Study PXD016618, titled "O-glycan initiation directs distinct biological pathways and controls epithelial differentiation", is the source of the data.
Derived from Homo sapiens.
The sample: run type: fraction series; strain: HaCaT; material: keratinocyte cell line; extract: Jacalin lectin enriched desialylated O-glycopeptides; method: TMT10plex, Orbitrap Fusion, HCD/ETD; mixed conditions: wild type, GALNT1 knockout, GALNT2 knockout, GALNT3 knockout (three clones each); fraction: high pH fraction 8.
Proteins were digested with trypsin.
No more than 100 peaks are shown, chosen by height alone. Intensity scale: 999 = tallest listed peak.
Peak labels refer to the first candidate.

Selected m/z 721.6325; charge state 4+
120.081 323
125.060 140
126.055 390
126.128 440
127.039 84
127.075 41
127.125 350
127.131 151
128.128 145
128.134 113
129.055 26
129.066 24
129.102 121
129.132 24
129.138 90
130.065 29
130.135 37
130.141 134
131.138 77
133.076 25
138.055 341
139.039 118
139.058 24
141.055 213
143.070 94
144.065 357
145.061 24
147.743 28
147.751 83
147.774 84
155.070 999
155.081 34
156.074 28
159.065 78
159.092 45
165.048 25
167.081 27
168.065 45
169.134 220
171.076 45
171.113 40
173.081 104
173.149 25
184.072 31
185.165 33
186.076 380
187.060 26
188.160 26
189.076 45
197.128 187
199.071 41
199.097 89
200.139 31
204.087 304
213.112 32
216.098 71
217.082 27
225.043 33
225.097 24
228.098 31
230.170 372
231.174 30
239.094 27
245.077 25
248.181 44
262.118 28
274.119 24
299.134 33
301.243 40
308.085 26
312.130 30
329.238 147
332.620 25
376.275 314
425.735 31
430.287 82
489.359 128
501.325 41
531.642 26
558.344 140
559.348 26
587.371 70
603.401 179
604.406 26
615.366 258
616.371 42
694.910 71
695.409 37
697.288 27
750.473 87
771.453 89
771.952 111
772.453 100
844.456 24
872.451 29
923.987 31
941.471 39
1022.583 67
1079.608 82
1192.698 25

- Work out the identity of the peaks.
  immonium F (120.081), tag reporter (126.128), tag reporter (127.125), tag reporter (127.131), tag reporter (128.128), tag reporter (128.134), tag reporter (129.132), tag reporter (129.138), tag reporter (130.135), tag reporter (130.141), tag reporter (131.138), tag ion (230.170), tag ion isotope (231.174), a1 (301.243), b1 (329.238), y1 (376.275), b2 (430.287), y2 (489.359), b3 (501.325), b4 (558.344), b4 isotope (559.348), a5 (587.371), y3 (603.401), y3 isotope (604.406), b5 (615.366), b5 isotope (616.371), y11 2+ (694.910), y11 2+ isotope (695.409), y4 (750.473), a7 (844.456), b7 (872.451), b8-H2O (941.471), y7 (1022.583), y8 (1079.608), y9 (1192.698)

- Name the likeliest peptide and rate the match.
  [+229.1629]-VTAGGPC[+57.0215]SFGSGSTPVIGGNTFNLK[+229.1629]
ID confidence: 99%